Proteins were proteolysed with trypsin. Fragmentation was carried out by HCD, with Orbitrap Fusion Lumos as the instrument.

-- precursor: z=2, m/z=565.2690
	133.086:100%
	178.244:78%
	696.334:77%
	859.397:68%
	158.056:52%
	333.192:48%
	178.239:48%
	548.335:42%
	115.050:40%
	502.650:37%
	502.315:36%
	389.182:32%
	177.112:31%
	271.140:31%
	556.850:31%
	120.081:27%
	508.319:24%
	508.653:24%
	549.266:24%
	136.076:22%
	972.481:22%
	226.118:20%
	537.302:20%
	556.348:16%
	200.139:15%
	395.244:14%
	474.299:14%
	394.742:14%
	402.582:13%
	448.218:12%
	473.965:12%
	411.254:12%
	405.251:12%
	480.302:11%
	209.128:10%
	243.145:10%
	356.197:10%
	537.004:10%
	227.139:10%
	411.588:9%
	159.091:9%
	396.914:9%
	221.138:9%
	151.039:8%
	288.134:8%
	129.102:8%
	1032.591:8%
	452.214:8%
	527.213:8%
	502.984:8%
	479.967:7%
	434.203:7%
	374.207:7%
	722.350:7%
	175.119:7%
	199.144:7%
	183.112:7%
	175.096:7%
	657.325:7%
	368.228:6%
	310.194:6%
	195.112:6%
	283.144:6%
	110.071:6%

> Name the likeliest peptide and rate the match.
1. (carb)-NLYFTDWK (confidence 90%)

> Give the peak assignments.
* 333.192 = y2
* 448.218 = y3
* 549.266 = y4
* 696.334 = y5
* 859.397 = y6
* 972.481 = y7
* 158.056 = b1
* 271.140 = b2
* 434.203 = b3
* 129.102 = y1-H2O
* 243.145 = a2
* 527.213 = int(YFTD)
* 120.081 = Imm-F
* 136.076 = Imm-Y
* 159.091 = Imm-W

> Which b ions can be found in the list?
b1, b2 and b3.

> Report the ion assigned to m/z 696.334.
The peak at m/z 696.334 is assigned to y5, which represents the last 5 residues (FTDWK), charge 1+.

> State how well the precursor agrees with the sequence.
m/z (calc) = 565.2693; error = -0.5 ppm.